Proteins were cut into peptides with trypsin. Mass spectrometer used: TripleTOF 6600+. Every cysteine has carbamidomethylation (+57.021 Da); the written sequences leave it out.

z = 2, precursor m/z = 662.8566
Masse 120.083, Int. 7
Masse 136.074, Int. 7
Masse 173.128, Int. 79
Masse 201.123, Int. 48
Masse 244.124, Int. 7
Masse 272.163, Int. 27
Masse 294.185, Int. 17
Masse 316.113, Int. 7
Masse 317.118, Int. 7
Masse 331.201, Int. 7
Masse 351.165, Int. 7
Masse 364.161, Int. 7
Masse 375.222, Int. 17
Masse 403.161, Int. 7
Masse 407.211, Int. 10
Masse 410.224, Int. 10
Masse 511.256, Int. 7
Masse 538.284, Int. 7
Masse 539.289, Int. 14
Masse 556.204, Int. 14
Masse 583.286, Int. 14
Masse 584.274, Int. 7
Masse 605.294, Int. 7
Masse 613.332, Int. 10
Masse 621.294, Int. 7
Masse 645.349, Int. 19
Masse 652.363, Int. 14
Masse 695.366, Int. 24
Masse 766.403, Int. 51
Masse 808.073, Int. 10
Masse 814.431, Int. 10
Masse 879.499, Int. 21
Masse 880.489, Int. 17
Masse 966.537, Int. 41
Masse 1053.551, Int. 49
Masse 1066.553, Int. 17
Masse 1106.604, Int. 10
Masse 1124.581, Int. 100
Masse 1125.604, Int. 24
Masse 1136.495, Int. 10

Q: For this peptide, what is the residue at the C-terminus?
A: Lysine (K)

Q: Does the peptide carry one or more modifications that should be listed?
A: No, none.

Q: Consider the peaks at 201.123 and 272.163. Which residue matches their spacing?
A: The difference is 71.040, which corresponds to alanine (A), residue mass 71.037.

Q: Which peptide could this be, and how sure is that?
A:
  SIASSIANSSLFK - 99%

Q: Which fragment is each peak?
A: y2 = 294.185 | y6 = 695.366 | y7 = 766.403 | y8 = 879.499 | y9 = 966.537 | y10 = 1053.551 | y11 = 1124.581 | b2 = 201.123 | b3 = 272.163 | y11-H2O = 1106.604 | a2 = 173.128 | imm. F = 120.083

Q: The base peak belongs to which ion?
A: At m/z 1124.581: y11, corresponding to the last 11 residues (ASSIANSSLFK), charge 1+.

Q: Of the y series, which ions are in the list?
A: y2, y6, y7, y8, y9, y10 and y11.